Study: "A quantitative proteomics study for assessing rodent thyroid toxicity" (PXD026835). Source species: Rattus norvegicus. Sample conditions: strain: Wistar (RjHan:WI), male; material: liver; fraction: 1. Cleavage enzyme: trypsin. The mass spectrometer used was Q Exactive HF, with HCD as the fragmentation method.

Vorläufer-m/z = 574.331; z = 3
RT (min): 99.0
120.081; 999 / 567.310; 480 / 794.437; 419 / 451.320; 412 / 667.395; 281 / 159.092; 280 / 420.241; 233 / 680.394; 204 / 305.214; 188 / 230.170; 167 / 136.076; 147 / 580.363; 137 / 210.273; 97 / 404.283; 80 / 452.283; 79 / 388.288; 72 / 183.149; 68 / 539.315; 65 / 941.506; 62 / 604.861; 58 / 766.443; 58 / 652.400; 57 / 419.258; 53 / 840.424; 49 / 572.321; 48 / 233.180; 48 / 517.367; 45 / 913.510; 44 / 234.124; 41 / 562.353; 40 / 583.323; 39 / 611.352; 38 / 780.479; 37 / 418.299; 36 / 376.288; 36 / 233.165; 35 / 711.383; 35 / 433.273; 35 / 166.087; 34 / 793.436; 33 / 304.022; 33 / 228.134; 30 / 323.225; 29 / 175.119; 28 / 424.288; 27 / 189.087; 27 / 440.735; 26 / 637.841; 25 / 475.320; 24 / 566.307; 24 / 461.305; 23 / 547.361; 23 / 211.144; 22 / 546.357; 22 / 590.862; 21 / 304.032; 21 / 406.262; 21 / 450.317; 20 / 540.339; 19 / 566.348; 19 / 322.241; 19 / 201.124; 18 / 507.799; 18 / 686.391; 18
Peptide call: [TMTpro]-DFINFISEK[TMTpro], 0.99
Elemental formula: C68[13C]14H127N13[15N]4O22 | Theoretical neutral mass: 1719.9693 Da | Backbone bonds with an ion: 8 of 8 | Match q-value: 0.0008 | Source protein: Thioredoxin-related transmembrane protein 1 (Tmx1, A0A8I6A1Z5) | Protein's organism: Rattus norvegicus | Measured neutral mass: 1719.971 Da | Residues whose order the peaks leave open: none
Assignments: 120.081 is Imm-F | 201.124 is internal IS | 228.134 is internal IN | 305.214 is whole tag | 420.241 is b_1 | 451.320 is y_1 | 539.315 is a_2 | 562.353 is y_2-H2O | 567.310 is b_2 | 580.363 is y_2 | 652.400 is a_3 | 667.395 is y_3 | 680.394 is b_3 | 766.443 is a_4 | 780.479 is y_4 | 794.437 is b_4 | 913.510 is a_5 | 941.506 is b_5